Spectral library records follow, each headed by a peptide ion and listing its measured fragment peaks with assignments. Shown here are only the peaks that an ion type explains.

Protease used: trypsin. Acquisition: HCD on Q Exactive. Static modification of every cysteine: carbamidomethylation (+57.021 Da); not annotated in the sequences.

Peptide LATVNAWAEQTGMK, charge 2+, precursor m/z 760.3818
#1 104.0527 227 (immonium M)
#2 129.1028 345 (y1-18)
#3 130.0859 199 (y1-17)
#4 147.1128 459 (y1)
#5 157.1327 299 (a2)
#6 159.0912 95 (immonium W)
#7 185.1288 532 (b2)
#8 268.1660 437 (b3-18)
#9 278.1529 252 (y2)
#10 286.1764 474 (b3)
#11 367.2324 203 (b4-18)
#12 436.2184 216 (y4)
#13 482.2594 201 (b5-17)
#14 564.2734 188 (y5)
#15 693.3144 306 (y6)
#16 764.3680 673 (y7)
#17 950.4435 999 (y8)
#18 1021.4839 548 (y9)
#19 1135.5211 892 (y10)
#20 1234.5726 244 (y11)
Posterior probability: 99%

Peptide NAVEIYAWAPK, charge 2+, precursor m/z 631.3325
#1 129.1028 167 (y1-18)
#2 130.0863 104 (y1-17)
#3 136.0759 999 (immonium Y)
#4 147.1130 227 (y1)
#5 158.0928 639 (a2)
#6 159.0923 178 (immonium W)
#7 186.0876 647 (b2)
#8 226.1562 51 (y2-18)
#9 244.1660 406 (y2)
#10 267.1455 60 (b3-18)
#11 268.1303 94 (b3-17)
#12 285.1562 392 (b3)
#13 315.2034 221 (y3)
#14 414.1974 89 (b4)
#15 421.1886 63 (int YAW)
#16 477.2314 88 (int EIYA)
#17 492.2248 98 (int YAWA)
#18 572.3162 97 (y5)
#19 735.3806 319 (y6)
#20 848.4681 232 (y7)
#21 977.5092 437 (y8)
#22 1076.5802 221 (y9)
Posterior probability: 99%

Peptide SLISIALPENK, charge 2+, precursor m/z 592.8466
#1 102.0553 130 (immonium E)
#2 129.1026 440 (y1-18)
#3 130.0865 193 (y1-17)
#4 147.1129 454 (y1)
#5 173.1286 825 (a2)
#6 183.1128 69 (b2-18)
#7 201.1236 836 (b2)
#8 261.1574 259 (y2)
#9 272.1598 244 (int SIA)
#10 296.1955 73 (b3-18)
#11 314.2086 72 (b3)
#12 383.2322 252 (b4-18)
#13 390.1973 48 (y3)
#14 401.2382 53 (b4)
#15 487.2517 999 (y4)
#16 600.3397 283 (y5)
#17 671.3745 552 (y6)
#18 784.4631 268 (y7)
#19 871.4908 879 (y8)
#20 984.5632 185 (y9)
Posterior probability: 99%

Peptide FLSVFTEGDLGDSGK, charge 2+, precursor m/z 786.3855
#1 120.0813 999 (immonium F)
#2 129.1024 171 (y1-18)
#3 143.1182 73 (int LG-28)
#4 147.1132 171 (y1)
#5 171.1132 152 (int LG)
#6 173.1288 137 (int LS-28)
#7 183.1124 36 (int LS-18)
#8 187.1070 155 (y2-17)
#9 201.1236 168 (int LS)
#10 204.1346 63 (y2)
#11 229.1175 55 (int DL)
#12 233.1653 892 (a2)
#13 261.1603 541 (b2)
#14 291.1677 162 (y3)
#15 330.1821 535 (b3-18)
#16 334.1776 63 (int SVF)
#17 348.1934 314 (b3)
#18 406.1960 67 (y4)
#19 429.2513 155 (b4-18)
#20 463.2167 233 (y5)
#21 576.3023 249 (y6)
#22 647.2969 54 (y13-18^2)
#23 691.3248 72 (y7)
#24 748.3477 417 (y8)
#25 859.3737 64 (y9-18)
#26 877.3900 256 (y9)
#27 978.4382 537 (y10)
#28 1107.4904 112 (y11-18)
#29 1125.5074 699 (y11)
#30 1224.5770 172 (y12)
#31 1293.6008 66 (y13-18)
#32 1311.6117 402 (y13)
Posterior probability: 99%